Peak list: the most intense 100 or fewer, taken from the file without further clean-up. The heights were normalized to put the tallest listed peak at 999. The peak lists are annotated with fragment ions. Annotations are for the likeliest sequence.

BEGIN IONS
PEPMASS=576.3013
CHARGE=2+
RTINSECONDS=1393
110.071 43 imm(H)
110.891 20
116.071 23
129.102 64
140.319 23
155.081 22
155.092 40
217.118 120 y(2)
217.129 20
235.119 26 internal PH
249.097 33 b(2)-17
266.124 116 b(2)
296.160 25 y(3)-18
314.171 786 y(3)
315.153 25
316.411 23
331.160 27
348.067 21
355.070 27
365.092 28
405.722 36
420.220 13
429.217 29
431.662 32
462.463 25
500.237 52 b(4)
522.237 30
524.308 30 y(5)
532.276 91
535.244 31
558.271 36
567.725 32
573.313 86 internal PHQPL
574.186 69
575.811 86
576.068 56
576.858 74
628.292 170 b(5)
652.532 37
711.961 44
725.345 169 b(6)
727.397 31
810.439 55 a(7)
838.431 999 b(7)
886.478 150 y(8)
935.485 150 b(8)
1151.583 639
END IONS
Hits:
1. HQPHQPLPPT 99%
Elemental formula: C52H78N16O14
Monoisotopic mass: 1150.5883 Da
Mass error: -0.3 ppm
Share of listed intensity explained: 63%
Backbone bonds with an ion: 6 of 9
Species: Bos taurus
Order not shown by the fragments: H1-Q2, P3-H4, P9-T10

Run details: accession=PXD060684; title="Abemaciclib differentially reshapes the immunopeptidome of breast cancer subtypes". Sample origin: Homo sapiens. Conditions of this sample: strain: CAMA-1; material: cell line; health: breast adenocarcinoma (HR+); treatment: abemaciclib. Data were acquired on peptides that had not been treated with a protease. These spectra were measured on LTQ FT.